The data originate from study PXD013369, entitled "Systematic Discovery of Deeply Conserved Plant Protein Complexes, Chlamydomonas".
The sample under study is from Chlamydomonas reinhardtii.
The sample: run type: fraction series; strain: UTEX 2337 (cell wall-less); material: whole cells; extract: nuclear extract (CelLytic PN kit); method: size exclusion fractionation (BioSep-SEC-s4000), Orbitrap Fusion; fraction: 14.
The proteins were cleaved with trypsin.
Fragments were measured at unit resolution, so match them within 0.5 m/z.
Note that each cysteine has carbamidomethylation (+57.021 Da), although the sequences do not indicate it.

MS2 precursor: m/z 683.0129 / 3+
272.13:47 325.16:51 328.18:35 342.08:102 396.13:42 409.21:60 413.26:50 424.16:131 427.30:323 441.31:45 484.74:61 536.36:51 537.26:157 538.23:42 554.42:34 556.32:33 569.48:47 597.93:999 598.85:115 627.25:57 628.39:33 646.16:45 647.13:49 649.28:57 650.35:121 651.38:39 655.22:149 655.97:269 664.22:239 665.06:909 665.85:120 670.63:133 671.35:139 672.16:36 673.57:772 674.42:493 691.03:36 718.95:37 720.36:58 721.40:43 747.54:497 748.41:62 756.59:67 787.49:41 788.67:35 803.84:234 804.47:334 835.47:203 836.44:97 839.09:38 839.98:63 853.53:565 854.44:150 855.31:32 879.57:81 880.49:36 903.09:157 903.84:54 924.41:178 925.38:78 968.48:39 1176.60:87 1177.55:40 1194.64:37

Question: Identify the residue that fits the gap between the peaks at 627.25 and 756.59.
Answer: Gap 129.34: glutamate (E), residue mass 129.04.

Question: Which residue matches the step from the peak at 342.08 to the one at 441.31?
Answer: Gap: 99.23 | Match: valine (V) | Residue mass: 99.07

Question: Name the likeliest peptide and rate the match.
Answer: QNVVLLADPEDPEAFHPR
Probability correct: 0.99
Alternative assignments: none

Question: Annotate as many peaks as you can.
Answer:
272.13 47 y2+
325.16 51 b3-NH3+
328.18 35 none
342.08 102 b3+
396.13 42 none
409.21 60 y3+
413.26 50 none
424.16 131 b4-NH3+
427.30 323 y7++ or b8++
441.31 45 b4+
484.74 61 y8++
536.36 51 none
537.26 157 b5-NH3+
538.23 42 b5-NH3+ iso1
554.42 34 b5+
556.32 33 y4+
569.48 47 none
597.93 999 y10++ or b11++
598.85 115 none
627.25 57 y5+
628.39 33 none
646.16 45 none
647.13 49 none
649.28 57 none
650.35 121 b6-NH3+
651.38 39 b6-NH3+ iso1
655.22 149 y11++
655.97 269 none
664.22 239 none
665.06 909 none
665.85 120 none
670.63 133 none
671.35 139 none
672.16 36 none
673.57 772 none
674.42 493 none
691.03 36 y12++
718.95 37 none
720.36 58 none
721.40 43 none
747.54 497 y13++
748.41 62 none
756.59 67 y6+
787.49 41 none
788.67 35 none
803.84 234 y14++
804.47 334 none
835.47 203 b8-H2O+ or y7-H2O+
836.44 97 none
839.09 38 none
839.98 63 none
853.53 565 none
854.44 150 none
855.31 32 none
879.57 81 b16-H2O++
880.49 36 none
903.09 157 y16++
903.84 54 none
924.41 178 none
925.38 78 none
968.48 39 y8+
1176.60 87 b11-H2O+ or y10-H2O+
1177.55 40 none
1194.64 37 none